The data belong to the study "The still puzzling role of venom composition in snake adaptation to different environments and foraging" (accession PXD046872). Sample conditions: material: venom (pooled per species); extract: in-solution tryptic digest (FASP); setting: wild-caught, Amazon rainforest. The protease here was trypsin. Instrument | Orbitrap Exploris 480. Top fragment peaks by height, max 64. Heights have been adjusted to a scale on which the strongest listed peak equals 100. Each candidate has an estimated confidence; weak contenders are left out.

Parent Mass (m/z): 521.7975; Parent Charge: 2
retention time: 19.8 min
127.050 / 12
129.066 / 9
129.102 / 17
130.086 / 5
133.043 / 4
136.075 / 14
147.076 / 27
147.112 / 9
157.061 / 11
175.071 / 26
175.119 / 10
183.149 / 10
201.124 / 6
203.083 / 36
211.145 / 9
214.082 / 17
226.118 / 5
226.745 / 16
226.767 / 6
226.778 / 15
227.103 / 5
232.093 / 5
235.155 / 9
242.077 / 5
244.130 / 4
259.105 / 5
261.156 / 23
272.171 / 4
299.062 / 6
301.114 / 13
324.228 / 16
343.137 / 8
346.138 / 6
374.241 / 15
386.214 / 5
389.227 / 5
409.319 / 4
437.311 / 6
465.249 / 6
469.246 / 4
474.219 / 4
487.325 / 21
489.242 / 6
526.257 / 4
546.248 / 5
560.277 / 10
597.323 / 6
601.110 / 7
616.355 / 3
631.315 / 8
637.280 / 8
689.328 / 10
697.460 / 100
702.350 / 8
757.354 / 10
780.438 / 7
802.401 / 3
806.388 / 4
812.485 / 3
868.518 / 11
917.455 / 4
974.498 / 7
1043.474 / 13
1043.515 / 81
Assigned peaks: y1 +K (147.112) | y2 +N (261.156) | y3 +L (374.241) | y4 +L (487.325) | y6 +PI (697.460) | y8 +GN (868.518) | b2 +SS (175.071) | b3 +G (232.093) | b4 +N (346.138) | y1-H2O (129.102) | y1-NH3 (130.086) | y2-NH3 (244.130) | b2-H2O (157.061) | b3-H2O (214.082) | a2 (147.076) | internal-SGN (259.105) | internal-PIL (324.228) | internal-PILL (437.311)
Proposed peptide: SSGNPILLNK
Chance of being right: 99%
Molecular formula: C45H79N13O15
Monoisotopic mass: 1041.5819 Da
Precursor error: -1.4 ppm
Explained intensity: 43%
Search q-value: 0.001
Measured neutral mass: 1041.580 Da
Residues whose order the peaks leave open: P5-I6